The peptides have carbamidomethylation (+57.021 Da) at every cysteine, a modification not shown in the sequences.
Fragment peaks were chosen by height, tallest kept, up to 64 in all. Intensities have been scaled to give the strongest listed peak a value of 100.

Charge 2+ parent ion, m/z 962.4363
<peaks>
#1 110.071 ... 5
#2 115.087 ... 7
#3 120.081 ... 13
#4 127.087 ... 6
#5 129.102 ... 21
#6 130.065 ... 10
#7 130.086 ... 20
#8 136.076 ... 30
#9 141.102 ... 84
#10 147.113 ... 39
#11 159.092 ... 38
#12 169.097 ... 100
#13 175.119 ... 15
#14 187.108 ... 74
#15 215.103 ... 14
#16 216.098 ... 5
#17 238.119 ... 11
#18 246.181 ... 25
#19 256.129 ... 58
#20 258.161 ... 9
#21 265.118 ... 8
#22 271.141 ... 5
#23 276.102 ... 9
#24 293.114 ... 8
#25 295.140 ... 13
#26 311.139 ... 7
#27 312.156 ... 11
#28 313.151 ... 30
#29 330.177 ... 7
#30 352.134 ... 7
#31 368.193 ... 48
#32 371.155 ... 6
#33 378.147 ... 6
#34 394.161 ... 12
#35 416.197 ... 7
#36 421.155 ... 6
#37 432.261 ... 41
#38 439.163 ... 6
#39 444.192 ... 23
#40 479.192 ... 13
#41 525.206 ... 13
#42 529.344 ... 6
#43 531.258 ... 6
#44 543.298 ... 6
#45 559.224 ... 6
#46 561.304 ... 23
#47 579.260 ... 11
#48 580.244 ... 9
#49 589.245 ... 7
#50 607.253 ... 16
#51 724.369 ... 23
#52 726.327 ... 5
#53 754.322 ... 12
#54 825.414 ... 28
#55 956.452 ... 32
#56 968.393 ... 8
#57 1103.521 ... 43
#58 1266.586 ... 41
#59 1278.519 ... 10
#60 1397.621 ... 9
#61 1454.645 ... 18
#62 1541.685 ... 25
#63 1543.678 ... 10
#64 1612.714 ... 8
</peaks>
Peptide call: DVPASGMYFMTYEWVK [0.99]
Calculated monoisotopic mass: 1922.8583 Da | Intensity explained: 80% | Cleavages seen: 14 of 15 | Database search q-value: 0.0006 | Order not fixed by the main ion series: D1-V2
Assignments: imm(F) at 120.081; y1-H2O at 129.102; y1-NH3 at 130.086; imm(Y) at 136.076; int(PA-CO) at 141.102; y1 at 147.113; imm(W) at 159.092; int(PA) at 169.097; a2 at 187.108; b2 at 215.103; int(ASG) at 216.098; int(PAS-H2O) at 238.119; y2 at 246.181; int(PAS) at 256.129; int(TY) at 265.118; int(SGM) at 276.102; int(YE) at 293.114; int(YF) at 311.139; b3 at 312.156; int(PASG) at 313.151; int(GMY) at 352.134; int(TYE) at 394.161; y3 at 432.261; int(SGMY) at 439.163; int(PASGM) at 444.192; int(YEW) at 479.192; y4-H2O at 543.298; y4 at 561.304; int(TYEW) at 580.244; int(PASGMY) at 607.253; y5 at 724.369; y6 at 825.414; y7 at 956.452; y8 at 1103.521; y9 at 1266.586; y10 at 1397.621; y11 at 1454.645; y12 at 1541.685; y13 at 1612.714

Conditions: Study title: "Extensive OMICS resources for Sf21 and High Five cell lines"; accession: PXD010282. Species in the dataset: Spodoptera frugiperda and Trichoplusia ni. Experimental condition: strain: Sf21; material: cells; extract: tryptic peptides, high pH reversed-phase prefractionated; method: MaxQuant Andromeda peak list, HCD FTMS. Enzyme: trypsin. Processing: isotope clusters collapsed and converted to charge 1; other peaks left as measured.